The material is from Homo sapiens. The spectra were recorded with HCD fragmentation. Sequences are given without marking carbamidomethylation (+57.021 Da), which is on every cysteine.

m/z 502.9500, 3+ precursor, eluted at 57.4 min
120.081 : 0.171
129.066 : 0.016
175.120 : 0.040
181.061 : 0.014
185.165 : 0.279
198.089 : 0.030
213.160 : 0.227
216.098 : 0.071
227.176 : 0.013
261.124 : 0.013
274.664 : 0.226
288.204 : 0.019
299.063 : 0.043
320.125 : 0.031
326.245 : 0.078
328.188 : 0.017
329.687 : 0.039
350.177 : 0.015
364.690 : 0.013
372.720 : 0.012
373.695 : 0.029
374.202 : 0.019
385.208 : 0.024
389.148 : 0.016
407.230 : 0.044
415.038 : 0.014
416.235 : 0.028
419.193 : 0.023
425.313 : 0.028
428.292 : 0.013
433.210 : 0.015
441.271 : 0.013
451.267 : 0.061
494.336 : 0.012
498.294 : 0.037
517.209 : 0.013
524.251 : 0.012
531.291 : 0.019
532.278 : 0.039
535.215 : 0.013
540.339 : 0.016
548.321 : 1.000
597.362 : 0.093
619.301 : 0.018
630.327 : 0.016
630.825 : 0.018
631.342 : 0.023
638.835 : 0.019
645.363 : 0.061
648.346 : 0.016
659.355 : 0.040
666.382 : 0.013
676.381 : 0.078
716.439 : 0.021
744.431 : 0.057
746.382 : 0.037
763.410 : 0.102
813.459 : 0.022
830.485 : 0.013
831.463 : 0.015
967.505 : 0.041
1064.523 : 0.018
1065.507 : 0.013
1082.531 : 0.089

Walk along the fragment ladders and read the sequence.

The precursor is at m/z 502.9500, its charge is 3+, and its neutral mass is 1505.828 Da.

y ladder, starting at 19.018 for water plus a proton, read from the C-terminus:
y1 175.120: +156.102 = R
y2 288.204: +113.084 = L/I
y3 451.267: +163.063 = Y
y4 548.321: +97.054 = P
y5 676.381: +128.060 = Q
y6 763.410: +87.029 = S
y8 967.505: +204.095 = a gap consistent with F + G
y9 1082.531: +115.026 = D
What is left from the last y ion to MH+: 424.30 = residues left unassigned

From a start of one proton (1.007), the b ions read from the N-terminal end:
b2 213.160: +212.153 = a gap consistent with L/I + V
b3 326.245: +113.085 = L/I
b4 425.313: +99.068 = V
b5 540.339: +115.026 = D
b6 597.362: +57.023 = G
b7 744.431: +147.069 = F
b8 831.463: +87.032 = S

Partial sequence: [212.153]LVDGFSQPYLR. Any L could be I.

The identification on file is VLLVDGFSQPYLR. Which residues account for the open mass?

Gap 212.153 -> VL (212.152)
The whole peptide comes to 1505.824 Da, against 1505.828 measured.

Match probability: 99%
Matched peaks: 175.12 y1 | 288.20 y2 | 451.27 y3 | 548.32 y4 | 274.66 y4++ | 676.38 y5 | 763.41 y6 | 967.51 y8 | 1082.53 y9 | 213.16 b2 | 326.25 b3 | 425.31 b4 | 540.34 b5 | 597.36 b6 | 744.43 b7 | 831.46 b8 | 531.29 y4-NH3 | 659.36 y5-NH3 | 746.38 y6-NH3 | 373.70 y6-NH3++ | 1064.52 y9-H2O | 1065.51 y9-NH3 | 638.84 y11-H2O++ | 813.46 b8-H2O | 185.17 a2 | 716.44 a7 | 198.09 int SQ-H2O | 216.10 int SQ | 227.18 int LL | 261.12 int PY | 320.13 int DGF | 328.19 int LVD | 385.21 int LVDG | 419.19 int VDGF | 441.27 int LLVD | 120.08 immonium F